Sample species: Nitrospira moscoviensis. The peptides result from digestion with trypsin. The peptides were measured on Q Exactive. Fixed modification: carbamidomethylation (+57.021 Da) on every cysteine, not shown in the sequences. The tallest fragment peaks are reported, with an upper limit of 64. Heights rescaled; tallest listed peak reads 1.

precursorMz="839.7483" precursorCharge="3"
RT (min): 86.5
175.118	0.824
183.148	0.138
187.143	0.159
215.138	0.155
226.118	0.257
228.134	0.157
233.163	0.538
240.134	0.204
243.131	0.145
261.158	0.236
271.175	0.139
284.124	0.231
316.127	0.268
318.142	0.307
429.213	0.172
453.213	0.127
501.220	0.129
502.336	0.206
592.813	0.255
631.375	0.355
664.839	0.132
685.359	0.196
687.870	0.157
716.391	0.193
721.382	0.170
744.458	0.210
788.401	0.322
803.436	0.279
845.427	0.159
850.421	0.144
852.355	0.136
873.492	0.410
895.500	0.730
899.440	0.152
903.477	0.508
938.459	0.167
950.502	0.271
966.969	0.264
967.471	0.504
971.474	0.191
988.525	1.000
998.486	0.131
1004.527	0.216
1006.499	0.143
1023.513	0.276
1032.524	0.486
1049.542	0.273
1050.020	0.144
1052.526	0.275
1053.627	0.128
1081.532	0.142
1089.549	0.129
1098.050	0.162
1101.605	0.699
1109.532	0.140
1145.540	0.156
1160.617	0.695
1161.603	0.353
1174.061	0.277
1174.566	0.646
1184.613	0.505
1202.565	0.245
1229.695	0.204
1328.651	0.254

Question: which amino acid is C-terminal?
The residue is arginine (R).

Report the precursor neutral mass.
First m/z − 1.00728, then × 3: 2516.223 Da.

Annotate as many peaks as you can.
175.118 is y1 +R; 716.391 is y6; 803.436 is y7 +S; 950.502 is y8 +F; 1184.613 is y10 +PH; 592.813 is y10^2; 1328.651 is y12 +GS; 664.839 is y12^2; 721.382 is y13^2 +I; 850.421 is y15^2 +EE; 971.474 is y17^2 +LE; 261.158 is b2 +FL; 233.163 is a2; 429.213 is internal LWE; 501.220 is internal ELEE

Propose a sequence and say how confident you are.
FLWELEEEIGSPHFSQGLKDR
Probability correct: 0.99
Likely interfering peptide: GSLPYRNPFKPGYYGEANNKIDELETLIR [z=4] - 502.336 is y4; 631.375 is y5; 744.458 is y6; 788.401 is b7; 988.525 is y8; 1032.524 is b9; 1101.605 is y9; 1160.617 is b10